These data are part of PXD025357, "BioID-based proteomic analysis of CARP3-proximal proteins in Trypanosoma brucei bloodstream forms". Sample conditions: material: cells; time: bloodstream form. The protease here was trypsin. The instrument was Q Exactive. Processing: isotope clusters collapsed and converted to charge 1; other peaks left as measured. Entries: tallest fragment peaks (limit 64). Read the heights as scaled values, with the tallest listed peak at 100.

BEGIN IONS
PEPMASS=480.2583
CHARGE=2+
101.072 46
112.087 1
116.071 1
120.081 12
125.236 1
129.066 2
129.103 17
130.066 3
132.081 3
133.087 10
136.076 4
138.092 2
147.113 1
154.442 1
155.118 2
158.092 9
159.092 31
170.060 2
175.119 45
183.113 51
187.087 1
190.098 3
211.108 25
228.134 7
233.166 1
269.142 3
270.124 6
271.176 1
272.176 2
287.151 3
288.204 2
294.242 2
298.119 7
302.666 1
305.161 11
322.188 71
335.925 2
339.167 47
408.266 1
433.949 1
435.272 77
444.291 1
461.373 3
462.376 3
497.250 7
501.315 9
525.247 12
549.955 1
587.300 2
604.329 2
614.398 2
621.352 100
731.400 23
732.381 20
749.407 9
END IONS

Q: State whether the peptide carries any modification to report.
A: Yes, it carries cyclisation to pyroglutamate on the N-terminus.

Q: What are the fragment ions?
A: 175.12 is y1 +R; 322.19 is y2 +F; 435.27 is y3 +L; 621.35 is y4 +W; 749.41 is y5 +Q; 211.11 is b2 +(pyro)-QV; 339.17 is b3 +Q; 525.25 is b4 +W; 158.09 is y1-NH3; 305.16 is y2-NH3; 604.33 is y4-NH3; 302.67 is y4-NH3++; 732.38 is y5-NH3; 183.11 is a2; 497.25 is a4; 228.13 is internal VQ; 101.07 is imm. Q; 112.09 is imm. R-NH3; 120.08 is imm. F; 159.09 is imm. W

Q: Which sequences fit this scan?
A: {"(pyro)-QVQWLFR": "firm"}

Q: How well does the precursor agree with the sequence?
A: The error is -0.5 ppm relative to the theoretical m/z of 480.2585.